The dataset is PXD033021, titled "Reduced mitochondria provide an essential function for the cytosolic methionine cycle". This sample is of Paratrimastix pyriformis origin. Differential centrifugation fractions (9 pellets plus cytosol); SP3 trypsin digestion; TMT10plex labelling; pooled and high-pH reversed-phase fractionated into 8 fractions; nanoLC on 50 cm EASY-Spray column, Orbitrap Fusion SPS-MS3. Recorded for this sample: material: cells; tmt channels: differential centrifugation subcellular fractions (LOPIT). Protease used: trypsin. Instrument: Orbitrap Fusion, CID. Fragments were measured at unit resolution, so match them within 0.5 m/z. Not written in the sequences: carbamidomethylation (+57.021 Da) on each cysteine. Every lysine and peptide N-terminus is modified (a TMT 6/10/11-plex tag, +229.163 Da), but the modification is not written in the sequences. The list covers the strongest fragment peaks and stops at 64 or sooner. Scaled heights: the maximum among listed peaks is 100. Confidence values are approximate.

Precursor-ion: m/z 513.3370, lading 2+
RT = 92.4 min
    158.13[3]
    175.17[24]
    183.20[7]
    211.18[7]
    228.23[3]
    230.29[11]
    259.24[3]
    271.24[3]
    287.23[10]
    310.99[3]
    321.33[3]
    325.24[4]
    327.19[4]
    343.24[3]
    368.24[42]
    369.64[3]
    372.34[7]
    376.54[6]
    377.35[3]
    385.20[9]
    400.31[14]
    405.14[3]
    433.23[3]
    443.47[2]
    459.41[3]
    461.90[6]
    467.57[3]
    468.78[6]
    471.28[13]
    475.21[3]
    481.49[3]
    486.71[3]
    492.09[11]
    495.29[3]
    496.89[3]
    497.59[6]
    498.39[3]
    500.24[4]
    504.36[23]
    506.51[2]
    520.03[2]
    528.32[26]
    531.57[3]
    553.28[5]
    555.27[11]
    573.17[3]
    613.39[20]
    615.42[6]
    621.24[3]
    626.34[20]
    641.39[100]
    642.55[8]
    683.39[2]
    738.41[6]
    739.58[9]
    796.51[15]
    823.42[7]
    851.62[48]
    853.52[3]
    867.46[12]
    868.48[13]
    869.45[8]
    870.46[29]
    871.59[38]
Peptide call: GLAGLPLR
P(correct): 99%
Chemical formula: C44[13C]4H85N12[15N]O11
Bonds covered: 7 of 7
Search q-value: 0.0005
From protein: Nucleolar RNA-associated family protein (PAPYR_12486, A0ABQ8U1U5)
Residues: 892-899
Precursor neutral mass: 1024.659 Da
Stretches of unproven order: none
Assigned peaks: 158.13 y1-NH3 | 175.17 y1 | 259.24 a1 | 271.24 y2-NH3 | 287.23 b1 | 368.24 y3-NH3 | 372.34 a2 | 385.20 y3 | 400.31 b2 | 471.28 b3 | 504.36 prec-H2O^2 | 528.32 b4 | 555.27 y5 | 613.39 a5 | 626.34 y6 | 641.39 b5 | 642.55 b5 isotope | 738.41 b6 | 739.58 y7 | 851.62 b7